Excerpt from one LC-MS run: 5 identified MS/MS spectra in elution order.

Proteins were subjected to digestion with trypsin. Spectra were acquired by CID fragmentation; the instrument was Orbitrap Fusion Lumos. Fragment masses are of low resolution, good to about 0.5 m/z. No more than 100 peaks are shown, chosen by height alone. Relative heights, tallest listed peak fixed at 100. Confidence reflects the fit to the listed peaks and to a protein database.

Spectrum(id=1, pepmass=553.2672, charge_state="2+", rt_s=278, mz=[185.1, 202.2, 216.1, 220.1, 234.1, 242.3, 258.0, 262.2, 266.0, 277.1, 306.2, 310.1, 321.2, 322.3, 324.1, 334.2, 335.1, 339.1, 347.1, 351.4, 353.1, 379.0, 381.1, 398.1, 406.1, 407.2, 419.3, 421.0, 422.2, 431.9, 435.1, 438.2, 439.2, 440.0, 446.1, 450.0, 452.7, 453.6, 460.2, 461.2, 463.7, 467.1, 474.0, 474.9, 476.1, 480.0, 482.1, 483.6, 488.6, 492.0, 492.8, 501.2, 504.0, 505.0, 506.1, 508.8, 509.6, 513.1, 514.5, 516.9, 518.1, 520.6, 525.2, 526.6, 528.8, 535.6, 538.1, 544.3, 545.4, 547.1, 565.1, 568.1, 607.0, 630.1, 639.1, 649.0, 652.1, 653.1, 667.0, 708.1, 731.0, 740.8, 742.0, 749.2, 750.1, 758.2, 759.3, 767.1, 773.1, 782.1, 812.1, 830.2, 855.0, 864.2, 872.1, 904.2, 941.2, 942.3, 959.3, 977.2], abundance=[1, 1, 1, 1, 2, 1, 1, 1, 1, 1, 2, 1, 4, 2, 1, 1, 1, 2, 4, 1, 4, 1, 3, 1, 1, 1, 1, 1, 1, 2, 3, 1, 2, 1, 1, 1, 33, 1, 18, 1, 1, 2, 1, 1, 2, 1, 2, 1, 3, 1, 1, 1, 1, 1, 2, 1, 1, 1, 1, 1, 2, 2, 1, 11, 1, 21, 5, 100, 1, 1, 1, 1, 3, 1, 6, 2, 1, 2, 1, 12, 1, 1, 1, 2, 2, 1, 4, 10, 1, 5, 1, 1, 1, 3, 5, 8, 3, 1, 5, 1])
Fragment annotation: y3 +ISK 347.1, y5 +YE 639.1, y6 +Q 767.1, y7 +H 904.2, y7++ 452.7, b3 +SNH 339.1, b4 +Q 467.1, b6 +YE 759.3, b7 +I 872.1, b8 +S 959.3, b8-H2O 941.2, p-H2O++ 544.3
Matches:
1) SNHQYEISK, 0.99
Elemental formula: C47H72N14O17; Precursor error: -0.1 ppm; Intensity explained: 51%; Specificity: one end was not made by the enzyme

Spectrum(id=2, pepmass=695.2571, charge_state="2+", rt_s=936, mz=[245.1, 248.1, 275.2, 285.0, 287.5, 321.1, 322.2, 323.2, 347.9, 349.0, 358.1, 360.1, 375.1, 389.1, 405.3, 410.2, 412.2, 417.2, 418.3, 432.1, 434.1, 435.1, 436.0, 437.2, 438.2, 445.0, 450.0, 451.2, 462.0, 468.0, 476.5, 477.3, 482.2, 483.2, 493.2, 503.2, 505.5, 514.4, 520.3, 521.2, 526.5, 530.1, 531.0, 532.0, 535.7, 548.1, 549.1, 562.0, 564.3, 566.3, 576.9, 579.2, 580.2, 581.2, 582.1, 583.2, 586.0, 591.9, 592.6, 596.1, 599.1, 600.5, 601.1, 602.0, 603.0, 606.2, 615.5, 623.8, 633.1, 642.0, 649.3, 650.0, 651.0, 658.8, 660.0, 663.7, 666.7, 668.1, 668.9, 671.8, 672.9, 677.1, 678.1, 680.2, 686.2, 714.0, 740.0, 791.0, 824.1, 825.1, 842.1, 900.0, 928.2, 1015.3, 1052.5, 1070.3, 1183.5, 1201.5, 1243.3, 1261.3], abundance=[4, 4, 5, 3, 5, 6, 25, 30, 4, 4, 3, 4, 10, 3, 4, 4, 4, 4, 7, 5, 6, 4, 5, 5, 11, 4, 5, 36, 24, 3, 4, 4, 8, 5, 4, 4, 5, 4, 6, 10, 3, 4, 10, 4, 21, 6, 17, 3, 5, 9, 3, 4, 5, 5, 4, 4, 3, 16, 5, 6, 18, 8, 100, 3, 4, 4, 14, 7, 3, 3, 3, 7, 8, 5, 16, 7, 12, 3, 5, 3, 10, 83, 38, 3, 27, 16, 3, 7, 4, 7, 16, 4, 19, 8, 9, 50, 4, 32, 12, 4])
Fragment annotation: y2 +C[Nethylmaleimide]K 375.1, y3 +S 462.0, y4 +H 599.1, y5 +D 714.0, y6 +Q 842.1, y7 +C[Nethylmaleimide] 1070.3, y7++ 535.7, y8 +M 1201.5, y8++ 601.1, y9++ +M 666.7, b4 548.1, b6 +QD 791.0, b7 +H 928.2, b8 +S 1015.3, b9 +C[Nethylmaleimide] 1243.3, b4-H2O 530.1, b4-NH3 531.0, p-H2O++ 686.2, b4-NH3 13C 532.0
Matches:
1) GMMC[Nethylmaleimide]QDHSC[Nethylmaleimide]K, 0.99
Elemental formula: C54H84N16O19S4; Precursor error: +1.1 ppm; Intensity explained: 39%

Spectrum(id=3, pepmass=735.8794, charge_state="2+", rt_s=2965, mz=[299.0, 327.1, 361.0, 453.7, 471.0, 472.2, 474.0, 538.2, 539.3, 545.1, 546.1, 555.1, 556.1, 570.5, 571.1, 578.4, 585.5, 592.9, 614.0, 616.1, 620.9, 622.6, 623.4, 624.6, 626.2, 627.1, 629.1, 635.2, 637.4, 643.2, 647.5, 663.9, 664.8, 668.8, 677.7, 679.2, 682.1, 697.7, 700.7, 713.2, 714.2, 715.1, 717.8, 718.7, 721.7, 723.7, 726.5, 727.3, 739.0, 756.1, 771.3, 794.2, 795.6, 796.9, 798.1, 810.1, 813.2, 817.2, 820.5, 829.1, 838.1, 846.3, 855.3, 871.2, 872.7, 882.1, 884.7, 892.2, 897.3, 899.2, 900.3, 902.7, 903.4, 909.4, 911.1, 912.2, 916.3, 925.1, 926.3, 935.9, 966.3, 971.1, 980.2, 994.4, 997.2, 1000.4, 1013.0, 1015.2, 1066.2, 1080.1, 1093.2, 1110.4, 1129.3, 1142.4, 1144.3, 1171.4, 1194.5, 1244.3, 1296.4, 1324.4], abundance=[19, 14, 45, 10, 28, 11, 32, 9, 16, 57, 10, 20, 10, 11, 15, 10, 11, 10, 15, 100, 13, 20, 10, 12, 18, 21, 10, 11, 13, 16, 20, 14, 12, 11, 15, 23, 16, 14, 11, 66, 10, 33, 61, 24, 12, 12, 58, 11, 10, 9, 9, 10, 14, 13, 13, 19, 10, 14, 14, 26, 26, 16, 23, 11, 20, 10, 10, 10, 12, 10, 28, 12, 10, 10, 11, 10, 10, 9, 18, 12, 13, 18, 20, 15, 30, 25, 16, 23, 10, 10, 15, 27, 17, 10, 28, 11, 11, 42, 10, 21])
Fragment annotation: y3 +GER 361.0, y4 +L 474.0, y5 +A 545.1, y6 +A 616.1, y7 +V 715.1, y8 +N 829.1, y9 +A 900.3, y10 +D 1015.2, y11 +N 1129.3, y12 +D 1244.3, b5 571.1, b7 +AN 756.1, b8 +V 855.3, b9 +A 926.3, b10 +A 997.2, b11 +L 1110.4, b13 +GE 1296.4, b10-NH3 980.2, p-H2O++ 726.5, y5 13C 546.1
Matches:
1) ILDNDANVAALGER, 0.99
Elemental formula: C61H103N19O23; Precursor error: -2.2 ppm; Intensity explained: 34%; Specificity: one end was not made by the enzyme

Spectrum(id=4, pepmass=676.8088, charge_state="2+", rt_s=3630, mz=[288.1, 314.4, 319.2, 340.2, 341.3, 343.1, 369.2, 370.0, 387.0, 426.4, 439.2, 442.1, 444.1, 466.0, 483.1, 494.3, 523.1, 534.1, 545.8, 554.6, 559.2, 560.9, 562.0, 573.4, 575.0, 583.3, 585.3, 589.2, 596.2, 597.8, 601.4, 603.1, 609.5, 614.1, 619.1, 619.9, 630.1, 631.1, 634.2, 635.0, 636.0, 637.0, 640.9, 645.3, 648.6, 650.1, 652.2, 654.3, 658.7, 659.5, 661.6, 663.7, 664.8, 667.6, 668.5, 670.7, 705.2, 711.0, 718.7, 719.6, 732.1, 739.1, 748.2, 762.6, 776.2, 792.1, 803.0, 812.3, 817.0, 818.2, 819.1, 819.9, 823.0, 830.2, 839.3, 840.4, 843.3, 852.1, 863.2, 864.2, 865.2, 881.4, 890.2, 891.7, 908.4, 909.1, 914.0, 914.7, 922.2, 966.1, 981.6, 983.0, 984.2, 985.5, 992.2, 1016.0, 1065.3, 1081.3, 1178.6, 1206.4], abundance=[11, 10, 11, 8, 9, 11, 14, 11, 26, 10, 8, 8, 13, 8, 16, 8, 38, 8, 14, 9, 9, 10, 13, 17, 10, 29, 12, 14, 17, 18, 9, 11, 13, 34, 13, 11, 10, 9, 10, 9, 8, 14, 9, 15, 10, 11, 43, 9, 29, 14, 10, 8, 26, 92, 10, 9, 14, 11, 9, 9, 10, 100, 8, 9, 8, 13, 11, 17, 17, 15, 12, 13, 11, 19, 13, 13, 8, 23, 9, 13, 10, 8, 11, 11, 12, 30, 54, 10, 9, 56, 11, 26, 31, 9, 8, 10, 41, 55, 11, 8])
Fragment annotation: y3 +FYH 466.0, y4 +G 523.1, y5 +E 652.2, y6 +S 739.1, y7 +L 852.1, y8 +G 909.1, y9 +G 966.1, y10 +D 1081.3, b4 387.0, b5 +G 444.1, b7 +GL 614.1, b9 +SE 830.2, b7-H2O 596.2, b9-H2O 812.3, p-H2O++ 667.6
Matches:
1) TGLDGGLSEGFYH, 0.99
Elemental formula: C60H85N15O21; Precursor error: -1.0 ppm; Intensity explained: 35%; Specificity: one end was not made by the enzyme

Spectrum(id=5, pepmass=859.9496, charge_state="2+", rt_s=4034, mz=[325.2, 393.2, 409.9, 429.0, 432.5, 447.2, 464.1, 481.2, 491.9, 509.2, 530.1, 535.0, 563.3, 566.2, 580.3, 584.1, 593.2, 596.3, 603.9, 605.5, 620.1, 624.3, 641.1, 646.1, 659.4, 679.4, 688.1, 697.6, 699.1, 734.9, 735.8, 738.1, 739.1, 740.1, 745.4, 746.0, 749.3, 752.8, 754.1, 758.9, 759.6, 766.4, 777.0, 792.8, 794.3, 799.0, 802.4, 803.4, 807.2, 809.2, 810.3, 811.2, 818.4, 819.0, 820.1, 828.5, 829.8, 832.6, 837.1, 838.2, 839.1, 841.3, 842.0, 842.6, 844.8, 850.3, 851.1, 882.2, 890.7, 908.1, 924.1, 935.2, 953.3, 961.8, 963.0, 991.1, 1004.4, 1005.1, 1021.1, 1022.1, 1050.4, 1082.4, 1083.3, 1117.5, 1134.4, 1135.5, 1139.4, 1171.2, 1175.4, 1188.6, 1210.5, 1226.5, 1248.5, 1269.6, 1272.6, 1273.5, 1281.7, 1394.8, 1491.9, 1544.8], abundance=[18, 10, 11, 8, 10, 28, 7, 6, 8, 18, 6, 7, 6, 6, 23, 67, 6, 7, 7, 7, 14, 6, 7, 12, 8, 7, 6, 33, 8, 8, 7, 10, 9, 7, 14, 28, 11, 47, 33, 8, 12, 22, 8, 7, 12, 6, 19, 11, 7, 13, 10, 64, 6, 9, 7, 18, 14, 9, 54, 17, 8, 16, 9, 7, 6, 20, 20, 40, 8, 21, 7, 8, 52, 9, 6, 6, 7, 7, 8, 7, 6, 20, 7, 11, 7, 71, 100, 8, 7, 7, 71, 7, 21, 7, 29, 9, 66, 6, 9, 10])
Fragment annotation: y4 447.2, y5 +H 584.1, y7 +GI 754.1, y8 +G 811.2, y9 +A 882.2, y10 +A 953.3, y11 +E 1082.4, y12 +G 1139.4, y13 +A 1210.5, y14 +A 1281.7, y15 +L 1394.8, b3 +PNL 325.2, b5 +LA 509.2, b6 +A 580.3, b8 +GE 766.4, b9 +A 837.1, b13 1135.5, b14 +H 1272.6, b17 +GTN 1544.8, y5-H2O 566.2, y8-NH3 794.3, b6-NH3 563.3, b7-NH3 620.1, b8-NH3 749.3, b12-H2O 1004.4, b13-H2O 1117.5, a5 481.2, y15++ or y6 697.6, b9 13C 838.2, y11 13C 1083.3, b14 13C 1273.5
Matches:
1) PNLLAAGEAAGGIHGTNR, 0.99
Elemental formula: C72H119N25O24; Precursor error: -0.8 ppm; Intensity explained: 57%; Specificity: one end was not made by the enzyme